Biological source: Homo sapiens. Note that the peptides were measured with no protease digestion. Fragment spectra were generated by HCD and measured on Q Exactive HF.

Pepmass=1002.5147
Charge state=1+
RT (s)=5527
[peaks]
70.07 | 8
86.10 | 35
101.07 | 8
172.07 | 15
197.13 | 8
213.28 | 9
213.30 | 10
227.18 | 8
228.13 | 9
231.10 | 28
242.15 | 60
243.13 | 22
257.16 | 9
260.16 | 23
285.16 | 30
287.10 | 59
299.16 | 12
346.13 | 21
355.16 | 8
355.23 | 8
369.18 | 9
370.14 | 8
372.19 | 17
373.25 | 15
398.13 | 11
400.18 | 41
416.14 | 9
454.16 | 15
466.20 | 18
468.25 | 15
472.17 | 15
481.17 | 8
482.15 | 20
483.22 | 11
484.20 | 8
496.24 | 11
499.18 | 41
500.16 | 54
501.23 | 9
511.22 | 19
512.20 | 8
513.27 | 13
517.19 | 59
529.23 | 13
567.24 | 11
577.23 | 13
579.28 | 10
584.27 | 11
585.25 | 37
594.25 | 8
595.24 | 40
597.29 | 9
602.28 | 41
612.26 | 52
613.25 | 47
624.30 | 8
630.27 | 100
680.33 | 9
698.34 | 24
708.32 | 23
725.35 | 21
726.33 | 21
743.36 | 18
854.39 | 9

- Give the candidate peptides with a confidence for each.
  TEDGNILQL
Confidence: almost certain

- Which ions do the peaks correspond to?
  86.10 (imm. L/I), 101.07 (imm. Q), 172.07 (int GN), 227.18 (int IL), 228.13 (int NI), 231.10 (b2), 242.15 (y2-H2O), 260.16 (y2), 285.16 (int GNI), 287.10 (int DGN), 346.13 (b3), 355.23 (y3-H2O), 373.25 (y3), 400.18 (int DGNI), 416.14 (int EDGN), 499.18 (b5-H2O), 500.16 (b5-NH3), 517.19 (b5), 602.28 (a6), 612.26 (b6-H2O), 613.25 (b6-NH3), 630.27 (b6), 725.35 (b7-H2O), 726.33 (b7-NH3), 743.36 (b7), 854.39 (b8-NH3)